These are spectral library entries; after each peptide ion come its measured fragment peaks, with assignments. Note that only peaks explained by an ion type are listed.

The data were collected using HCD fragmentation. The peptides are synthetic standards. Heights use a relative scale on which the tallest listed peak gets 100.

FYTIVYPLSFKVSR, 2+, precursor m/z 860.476
* 120.081 <7> [imm. F]
* 136.076 <9> [imm. Y]
* 175.119 <2> [y1]
* 187.144 <7> [int(TI-CO)]
* 213.160 <2> [int(IV)]
* 215.139 <9> [int(TI)]
* 247.109 <2> [int(YT-H2O)]
* 262.151 <2> [y2]
* 263.138 <2> [int(VY)]
* 265.118 <4> [int(YT)]
* 283.144 <27> [a2]
* 296.197 <2> [int(TIV-H2O)]
* 311.138 <25> [b2]
* 314.207 <9> [int(TIV)]
* 360.190 <5> [int(VYP)]
* 361.223 <2> [y3]
* 378.203 <2> [int(YTI)]
* 394.176 <36> [b3-H2O]
* 412.186 <34> [b3]
* 467.280 <13> [y8^2]
* 477.272 <4> [int(YTIV)]
* 489.315 <2> [y4]
* 497.275 <5> [a4]
* 507.260 <16> [b4-H2O]
* 525.270 <6> [b4]
* 548.811 <9> [y9^2]
* 596.343 <3> [a5]
* 598.345 <2> [y10^2]
* 606.328 <6> [b5-H2O]
* 624.338 <3> [b5]
* 636.383 <3> [y5]
* 672.407 <2> [int(PLSFKV)]
* 705.410 <2> [y12^2]
* 723.414 <6> [y6]
* 769.392 <2> [b6-H2O]
* 836.498 <5> [y7]
* 915.544 <2> [y8-H2O]
* 916.527 <5> [y8-NH3]
* 933.551 <100> [y8]
* 1078.610 <2> [y9-H2O]
* 1079.591 <4> [y9-NH3]
* 1096.613 <82> [y9]
* 1178.652 <2> [y10-NH3]
* 1195.682 <49> [y10]
* 1308.767 <13> [y11]
* 1409.815 <14> [y12]
How sure: confident, 99%

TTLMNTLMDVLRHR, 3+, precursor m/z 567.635
* 175.107 <15> [a2]
* 185.092 <6> [b2-H2O]
* 187.144 <2> [int(TL-CO)]
* 203.103 <16> [b2]
* 215.139 <2> [int(TL)]
* 217.137 <3> [int(LM-CO)]
* 245.130 <1> [int(LM)]
* 298.176 <12> [b3-H2O]
* 316.186 <4> [b3]
* 340.720 <3> [y5^2]
* 463.753 <2> [y7^2]
* 500.270 <4> [y12^3]
* 520.295 <4> [y8^2]
* 533.952 <1> [y13^3]
* 561.632 <6> [prec-H2O^3]
* 561.966 <7> [prec-H2O^3 13C]
* 570.819 <9> [y9^2]
* 618.837 <2> [y10-H2O^2]
* 619.330 <4> [y10-NH3^2]
* 627.840 <45> [y10^2]
* 684.357 <2> [y11-H2O^2]
* 684.851 <6> [y11-NH3^2]
* 693.360 <72> [y11^2]
* 740.898 <2> [y12-H2O^2]
* 741.391 <6> [y12-NH3^2]
* 749.902 <100> [y12^2]
* 791.419 <1> [y13-H2O^2]
* 800.427 <10> [y13^2]
How sure: confident, 99%

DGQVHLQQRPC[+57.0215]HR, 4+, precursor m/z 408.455
* 110.071 <21> [imm. H]
* 145.061 <12> [a2]
* 155.045 <5> [b2-H2O]
* 173.056 <10> [b2]
* 175.119 <20> [y1]
* 186.087 <10> [int(GQ)]
* 237.135 <11> [int(VH)]
* 283.103 <4> [b3-H2O]
* 411.212 <100> [y9^3]
* 427.214 <28> [y6^2]
* 444.235 <68> [y10^3]
* 482.728 <10> [y7-NH3^2]
* 491.243 <42> [y7^2]
* 505.928 <48> [y12^3]
* 539.273 <5> [y8-NH3^2]
* 547.785 <97> [y8^2]
* 569.265 <8> [y4]
* 616.314 <53> [y9^2]
* 665.842 <26> [y10^2]
How sure: confident, 99%

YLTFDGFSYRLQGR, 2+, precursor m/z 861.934
* 112.087 <2> [imm. R-NH3]
* 120.081 <2> [imm. F]
* 136.076 <12> [imm. Y]
* 175.119 <6> [y1]
* 215.138 <1> [int(LT)]
* 221.128 <4> [int(TF-CO)]
* 232.140 <3> [y2]
* 249.125 <2> [int(TF)]
* 249.159 <18> [a2]
* 277.154 <12> [b2]
* 360.195 <6> [y3]
* 364.150 <3> [int(TFD)]
* 378.202 <5> [b3]
* 473.282 <5> [y4]
* 513.777 <1> [y8^2]
* 533.283 <1> [y9-H2O^2]
* 533.776 <2> [y9-NH3^2]
* 542.288 <100> [y9^2]
* 591.286 <1> [y10-NH3^2]
* 599.802 <2> [y10^2]
* 673.331 <2> [y11^2]
* 715.348 <1> [y12-NH3^2]
* 723.859 <4> [y12^2]
* 775.423 <3> [y6-NH3]
* 780.400 <3> [y13^2]
* 852.929 <9> [prec-H2O^2]
* 853.427 <12> [prec-NH3^2]
* 1009.523 <2> [y8-NH3]
* 1066.541 <7> [y9-NH3]
* 1083.567 <2> [y9]
* 1181.572 <6> [y10-NH3]
* 1198.583 <1> [y10]
* 1250.583 <1> [b10]
* 1328.637 <4> [y11-NH3]
* 1429.685 <6> [y12-NH3]
* 1446.706 <1> [y12]
How sure: confident, 99%

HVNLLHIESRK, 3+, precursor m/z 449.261
* 110.071 <41> [imm. H]
* 129.102 <12> [y1-H2O]
* 209.139 <18> [a2]
* 237.135 <28> [b2]
* 316.689 <18> [y5^2]
* 357.706 <100> [b6^2]
* 385.219 <45> [y6^2]
* 390.246 <13> [y3]
* 414.248 <30> [b7^2]
* 441.762 <6> [y7^2]
* 464.262 <25> [b4]
* 478.769 <13> [b8^2]
* 513.280 <3> [b9-H2O^2]
* 519.288 <50> [y4]
* 546.807 <3> [y9-NH3^2]
* 549.348 <6> [a5]
* 555.325 <82> [y9^2]
* 577.347 <44> [b5]
* 604.859 <64> [y10^2]
* 632.373 <64> [y5]
* 714.405 <11> [b6]
* 769.433 <17> [y6]
How sure: confident, 99%